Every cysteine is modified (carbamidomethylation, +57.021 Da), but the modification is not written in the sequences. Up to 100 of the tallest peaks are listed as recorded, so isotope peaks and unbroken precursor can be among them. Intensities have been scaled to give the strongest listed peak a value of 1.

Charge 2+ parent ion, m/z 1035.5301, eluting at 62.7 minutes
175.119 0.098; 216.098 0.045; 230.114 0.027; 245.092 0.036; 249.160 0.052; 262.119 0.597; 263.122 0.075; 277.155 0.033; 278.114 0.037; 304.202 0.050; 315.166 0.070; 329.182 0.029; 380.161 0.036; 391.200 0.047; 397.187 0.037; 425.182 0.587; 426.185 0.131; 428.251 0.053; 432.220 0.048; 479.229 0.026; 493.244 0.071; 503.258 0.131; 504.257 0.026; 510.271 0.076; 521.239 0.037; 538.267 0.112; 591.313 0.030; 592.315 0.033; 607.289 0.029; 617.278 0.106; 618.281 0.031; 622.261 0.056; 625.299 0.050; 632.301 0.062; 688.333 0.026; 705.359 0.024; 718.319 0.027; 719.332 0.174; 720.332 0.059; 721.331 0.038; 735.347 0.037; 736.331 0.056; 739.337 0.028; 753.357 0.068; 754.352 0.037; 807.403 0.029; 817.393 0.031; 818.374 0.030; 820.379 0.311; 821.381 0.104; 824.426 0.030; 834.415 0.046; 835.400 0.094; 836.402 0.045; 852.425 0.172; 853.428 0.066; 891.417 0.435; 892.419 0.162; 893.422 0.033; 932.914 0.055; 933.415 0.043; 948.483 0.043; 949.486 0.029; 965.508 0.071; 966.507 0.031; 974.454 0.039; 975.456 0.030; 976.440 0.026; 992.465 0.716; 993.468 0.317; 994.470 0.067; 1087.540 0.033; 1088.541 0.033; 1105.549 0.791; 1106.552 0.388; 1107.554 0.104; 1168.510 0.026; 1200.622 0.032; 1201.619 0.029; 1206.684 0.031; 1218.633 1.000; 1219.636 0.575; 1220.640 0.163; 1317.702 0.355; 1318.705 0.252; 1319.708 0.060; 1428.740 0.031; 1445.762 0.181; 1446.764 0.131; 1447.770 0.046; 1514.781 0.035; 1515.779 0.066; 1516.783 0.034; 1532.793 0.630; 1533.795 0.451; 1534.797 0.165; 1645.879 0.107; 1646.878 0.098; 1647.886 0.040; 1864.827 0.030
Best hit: FNYISQVILTATSEAQER (near certain)
Elemental formula: C91H144N24O31
Calculated monoisotopic mass: 2069.0429 Da
Mass error: +1.3 ppm
Cleavages seen: 15 of 17
Organism: Synechocystis sp.
Measured neutral mass: 2069.046 Da
Peaks accounted for: 175.12 -> y1, 432.22 -> y3, 503.26 -> y4, 632.30 -> y5, 719.33 -> y6, 820.38 -> y7, 891.42 -> y8, 992.47 -> y9, 1105.55 -> y10, 1218.63 -> y11, 1317.70 -> y12, 1445.76 -> y13, 1532.79 -> y14, 1645.88 -> y15, 262.12 -> b2, 425.18 -> b3, 538.27 -> b4, 625.30 -> b5, 753.36 -> b6, 852.43 -> b7, 965.51 -> b8, 974.45 -> y9-H2O, 1087.54 -> y10-H2O, 1200.62 -> y11-H2O, 1428.74 -> y13-NH3, 1514.78 -> y14-H2O, 1515.78 -> y14-NH3, 245.09 -> b2-NH3, 521.24 -> b4-NH3, 607.29 -> b5-H2O, 735.35 -> b6-H2O, 736.33 -> b6-NH3, 834.42 -> b7-H2O, 835.40 -> b7-NH3, 948.48 -> b8-NH3, 397.19 -> a3, 510.27 -> a4, 824.43 -> a7, 216.10 -> internal SQ, 249.16 -> internal YI-CO, 277.16 -> internal YI, 278.11 -> internal NY, 315.17 -> internal SQV, 329.18 -> internal ISQ, 391.20 -> internal NYI, 428.25 -> internal ISQV, 263.12 -> b2 isotope, 426.19 -> b3 isotope, 504.26 -> y4 isotope, 720.33 -> y6 isotope, 721.33 -> y6 2nd isotope, 821.38 -> y7 isotope, 836.40 -> b7-NH3 isotope, 853.43 -> b7 isotope, 892.42 -> y8 isotope, 893.42 -> y8 2nd isotope, 949.49 -> b8-NH3 isotope, 966.51 -> b8 isotope, 975.46 -> y9-H2O isotope, 993.47 -> y9 isotope, 994.47 -> y9 2nd isotope, 1088.54 -> y10-H2O isotope, 1106.55 -> y10 isotope, 1107.55 -> y10 2nd isotope, 1201.62 -> y11-H2O isotope, 1219.64 -> y11 isotope, 1220.64 -> y11 2nd isotope, 1318.71 -> y12 isotope, 1319.71 -> y12 2nd isotope, 1446.76 -> y13 isotope, 1447.77 -> y13 2nd isotope, 1516.78 -> y14-NH3 isotope, 1533.80 -> y14 isotope, 1534.80 -> y14 2nd isotope, 1646.88 -> y15 isotope, 1647.89 -> y15 2nd isotope

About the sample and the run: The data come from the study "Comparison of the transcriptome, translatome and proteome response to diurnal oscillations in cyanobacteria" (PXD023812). The material is from Synechocystis sp. PCC 6803 substr. GT-I. The sample: strain: PCC 6803 substrain GT-I; material: cells; medium: BG-11; setting: turbidostat photobioreactor, artificial day-night light regime, 7% CO2. Proteins were subjected to digestion with trypsin. MS2 spectra: HCD, acquired on Q Exactive HF.